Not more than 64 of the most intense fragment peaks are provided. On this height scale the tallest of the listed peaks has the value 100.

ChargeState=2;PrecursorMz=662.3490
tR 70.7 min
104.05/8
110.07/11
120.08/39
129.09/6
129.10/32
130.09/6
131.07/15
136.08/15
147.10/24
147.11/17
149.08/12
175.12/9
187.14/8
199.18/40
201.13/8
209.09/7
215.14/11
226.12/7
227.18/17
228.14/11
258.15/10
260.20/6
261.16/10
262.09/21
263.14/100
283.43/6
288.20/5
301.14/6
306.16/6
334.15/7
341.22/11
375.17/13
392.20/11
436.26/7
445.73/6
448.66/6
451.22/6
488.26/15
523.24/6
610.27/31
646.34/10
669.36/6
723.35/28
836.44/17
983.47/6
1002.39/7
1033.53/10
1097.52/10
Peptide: LLNM(ox)ILSMMNK
Match probability: 99%
Modified residues: oxidation on M4; Formula: C56H102N14O16S3; Precursor error: +5.6 ppm; Matched intensity: 42%; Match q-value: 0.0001; Order not fixed by the main ion series: none
Peaks accounted for: a2 = 199.18, y1-H2O = 129.10, y5 = 610.27, y6 = 723.35, b2 = 227.18, y7 = 836.44, y1 = 147.11, b4 = 488.26, y3-NH3 = 375.17, b3 = 341.22, y3 = 392.20, y2 = 261.16, y9 = 1097.52, y9-CH4SO = 1033.53, Imm-M = 104.05, y8 = 983.47, y4 = 523.24, y1-NH3 = 130.09

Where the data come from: The biological material was derived from Saccharomyces cerevisiae. Sample conditions: material: mitochondria; genotype: fmp40 deletion; method: Orbitrap Exploris 480, DDA positive mode. Proteins were proteolysed with trypsin. Fragmentation: HCD.